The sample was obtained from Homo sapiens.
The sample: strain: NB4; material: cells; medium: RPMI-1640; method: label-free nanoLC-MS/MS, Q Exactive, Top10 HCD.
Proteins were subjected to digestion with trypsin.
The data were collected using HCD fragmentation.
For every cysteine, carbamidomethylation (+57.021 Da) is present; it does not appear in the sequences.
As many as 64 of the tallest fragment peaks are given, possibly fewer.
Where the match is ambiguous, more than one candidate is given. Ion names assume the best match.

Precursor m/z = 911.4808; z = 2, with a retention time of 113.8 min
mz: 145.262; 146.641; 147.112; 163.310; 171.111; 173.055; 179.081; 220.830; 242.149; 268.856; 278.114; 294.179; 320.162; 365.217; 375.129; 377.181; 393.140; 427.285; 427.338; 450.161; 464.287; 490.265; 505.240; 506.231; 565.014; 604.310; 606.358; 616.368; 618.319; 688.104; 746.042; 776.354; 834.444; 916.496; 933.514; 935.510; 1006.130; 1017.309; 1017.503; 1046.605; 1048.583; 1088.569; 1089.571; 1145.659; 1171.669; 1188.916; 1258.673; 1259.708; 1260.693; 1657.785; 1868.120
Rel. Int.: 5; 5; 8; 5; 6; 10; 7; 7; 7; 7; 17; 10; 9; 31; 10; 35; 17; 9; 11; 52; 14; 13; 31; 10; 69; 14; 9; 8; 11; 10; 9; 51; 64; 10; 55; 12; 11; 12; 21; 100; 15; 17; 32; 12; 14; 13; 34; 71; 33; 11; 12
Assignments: y1 = 147.112, y2 = 294.179, y3 = 365.217, y4 = 464.287, y6 = 606.358, y8 = 834.444, y9 = 933.514, y10 = 1046.605, y11 = 1145.659, y12 = 1259.708, b1 = 173.055, b3 = 393.140, b4 = 450.161, b7 = 776.354, b3-H2O = 375.129, int. GL = 171.111, int. AAV = 242.149, int. YGG = 278.114
Sequence: [Carbamyl]-EYGGLNVLVNNAAVAFK - 0.99
PTMs: carbamylation on the N-terminus; Precursor error: +2.7 ppm; Matched intensity: 51%; Backbone bonds with an ion: 13 of 16; Protein match: Carbonyl reductase [NADPH] 3 (CBR3, O75828); Location: 80-96; Measured neutral mass: 1820.947 Da; Residues the ladder does not order: Y2-G3